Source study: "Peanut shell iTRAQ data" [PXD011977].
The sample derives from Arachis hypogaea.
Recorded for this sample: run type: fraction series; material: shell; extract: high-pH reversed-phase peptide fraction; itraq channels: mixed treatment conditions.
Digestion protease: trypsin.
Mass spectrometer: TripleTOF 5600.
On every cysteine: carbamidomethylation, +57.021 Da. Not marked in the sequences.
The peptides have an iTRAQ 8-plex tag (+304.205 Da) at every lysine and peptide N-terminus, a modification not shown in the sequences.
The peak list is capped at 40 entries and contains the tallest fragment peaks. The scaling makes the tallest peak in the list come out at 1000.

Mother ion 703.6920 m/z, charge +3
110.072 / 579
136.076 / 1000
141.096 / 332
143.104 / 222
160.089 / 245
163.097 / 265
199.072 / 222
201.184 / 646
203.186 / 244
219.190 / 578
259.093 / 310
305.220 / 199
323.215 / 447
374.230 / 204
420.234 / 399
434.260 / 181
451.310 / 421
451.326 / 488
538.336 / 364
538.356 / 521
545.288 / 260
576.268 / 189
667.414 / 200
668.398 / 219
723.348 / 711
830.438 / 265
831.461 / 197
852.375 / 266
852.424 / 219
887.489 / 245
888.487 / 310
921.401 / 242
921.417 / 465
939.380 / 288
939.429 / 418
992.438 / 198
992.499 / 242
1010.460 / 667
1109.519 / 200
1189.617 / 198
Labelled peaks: 451.310 -> y1; 538.356 -> y2; 887.489 -> y5; 420.234 -> b1; 723.348 -> b4; 852.375 -> b5; 939.429 -> b6; 1010.460 -> b7; 1109.519 -> b8; 921.417 -> b6-18; 992.438 -> b7-18; 136.076 -> Imm-Y
Match: DSSEESAVLGYESK (0.99)
Mods: only the fixed ones